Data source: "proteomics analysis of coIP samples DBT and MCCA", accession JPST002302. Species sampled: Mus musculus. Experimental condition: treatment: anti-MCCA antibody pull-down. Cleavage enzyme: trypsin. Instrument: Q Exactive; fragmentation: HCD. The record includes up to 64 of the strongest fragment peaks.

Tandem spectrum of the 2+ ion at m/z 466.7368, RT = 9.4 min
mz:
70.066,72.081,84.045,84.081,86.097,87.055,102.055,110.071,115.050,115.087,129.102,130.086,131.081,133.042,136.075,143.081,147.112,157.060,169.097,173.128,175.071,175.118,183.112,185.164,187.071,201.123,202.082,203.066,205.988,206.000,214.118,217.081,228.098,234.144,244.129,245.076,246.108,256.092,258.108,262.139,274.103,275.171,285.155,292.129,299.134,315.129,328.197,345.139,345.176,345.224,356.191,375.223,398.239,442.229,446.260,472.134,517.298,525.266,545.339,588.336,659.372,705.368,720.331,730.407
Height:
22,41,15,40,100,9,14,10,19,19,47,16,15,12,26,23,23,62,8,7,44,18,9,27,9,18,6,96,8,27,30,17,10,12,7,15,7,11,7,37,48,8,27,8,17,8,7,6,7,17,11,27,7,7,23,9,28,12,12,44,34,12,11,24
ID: SN(deam)AAAAALDK
Certainty: very strong, 98%
Formula: C38H65N11O16
Theoretical neutral mass: 931.4611 Da
Bond coverage: 8 of 9
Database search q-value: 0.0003
What each peak is:
imm(K-17)	84.081
imm(L/I)	86.097
AA-28 internal	115.087
y1-18	129.102
y1-17	130.086
AA internal	143.081
y1	147.112
a2	175.071
N(deam)A internal	187.071
b2	203.066
AAA internal	214.118
y2-18	244.129
a3	246.108
b3-18	256.092
N(deam)AA internal	258.108
y2	262.139
b3	274.103
AAAA internal	285.155
b4	345.139
y3	375.223
y4	446.260
y5	517.298
y6	588.336
y7	659.372
y8	730.407